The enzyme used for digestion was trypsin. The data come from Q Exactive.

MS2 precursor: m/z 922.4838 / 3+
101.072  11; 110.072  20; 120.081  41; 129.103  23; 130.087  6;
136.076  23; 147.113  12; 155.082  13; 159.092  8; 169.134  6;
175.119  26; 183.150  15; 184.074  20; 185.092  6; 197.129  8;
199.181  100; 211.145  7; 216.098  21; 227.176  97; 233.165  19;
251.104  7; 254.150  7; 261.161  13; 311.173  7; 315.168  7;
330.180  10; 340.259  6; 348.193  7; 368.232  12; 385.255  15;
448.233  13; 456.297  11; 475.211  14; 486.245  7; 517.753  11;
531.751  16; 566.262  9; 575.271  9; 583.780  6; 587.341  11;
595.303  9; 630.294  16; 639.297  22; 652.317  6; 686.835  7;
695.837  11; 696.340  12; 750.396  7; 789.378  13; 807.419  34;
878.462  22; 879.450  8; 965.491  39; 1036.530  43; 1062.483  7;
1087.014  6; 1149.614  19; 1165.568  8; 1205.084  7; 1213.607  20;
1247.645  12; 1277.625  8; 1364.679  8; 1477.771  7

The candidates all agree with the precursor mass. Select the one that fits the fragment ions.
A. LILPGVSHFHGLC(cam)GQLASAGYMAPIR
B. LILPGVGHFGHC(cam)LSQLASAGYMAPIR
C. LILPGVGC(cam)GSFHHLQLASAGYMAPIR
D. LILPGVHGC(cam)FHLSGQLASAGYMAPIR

Answer B: LILPGVGHFGHC(cam)LSQLASAGYMAPIR. The number of matched b and y ions is 14 for A, 16 for B, 14 for C and 14 for D.

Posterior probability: 99%
Peak annotations:
* 199.181 = a2+
* 227.176 = b2+
* 1036.530 = y10+
* 120.081 = F immonium
* 965.491 = y9+
* 807.419 = y7+
* 175.119 = y1+
* 136.076 = Y immonium
* 878.462 = y8+
* 216.098 = int. SQ
* 110.072 = H immonium
* 1213.607 = y23++
* 1149.614 = y11+
* 385.255 = y3+
* 183.150 = int. LP-CO
* 448.233 = int. PGVGH
* 155.082 = int. PG
* 368.232 = y3-NH3+
* 101.072 = Q immonium
* 587.341 = y5+
* 456.297 = y4+
* 595.303 = int. PGVGHF
* 1364.679 = y13+
* 311.173 = int. PGVG
* 1477.771 = y14+
* 750.396 = y6+
* 211.145 = int. LP
* 254.150 = int. PGV
* 1205.084 = y23-NH3++
* 340.259 = b3+
* 1087.014 = y20++